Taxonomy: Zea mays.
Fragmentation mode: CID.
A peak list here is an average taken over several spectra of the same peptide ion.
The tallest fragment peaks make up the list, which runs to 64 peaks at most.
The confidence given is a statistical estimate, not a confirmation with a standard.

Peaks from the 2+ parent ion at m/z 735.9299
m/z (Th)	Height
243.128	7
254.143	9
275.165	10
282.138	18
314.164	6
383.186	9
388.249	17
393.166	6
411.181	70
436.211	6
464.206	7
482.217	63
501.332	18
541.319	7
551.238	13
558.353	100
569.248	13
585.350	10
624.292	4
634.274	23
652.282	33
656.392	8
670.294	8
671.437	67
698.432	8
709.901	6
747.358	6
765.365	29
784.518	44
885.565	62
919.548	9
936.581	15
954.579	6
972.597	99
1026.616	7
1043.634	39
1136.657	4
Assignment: QGLEASTLIGLLQK
ID confidence: 0.99
PTMs: none
Formula: C65H115N17O21
Stretches of unproven order: Q1-E4, Q13-K14
Marked peaks: 243.128 (int LE); 275.165 (y2); 282.138 (b3-NH3); 314.164 (int LEA); 388.249 (y3); 411.181 (b4-NH3); 482.217 (b5-NH3); 501.332 (y4); 558.353 (y5); 569.248 (b6-NH3); 670.294 (b7-NH3); 671.437 (y6); 784.518 (y7); 885.565 (y8); 954.579 (y9-H2O); 972.597 (y9); 1026.616 (y10-NH3); 1043.634 (y10)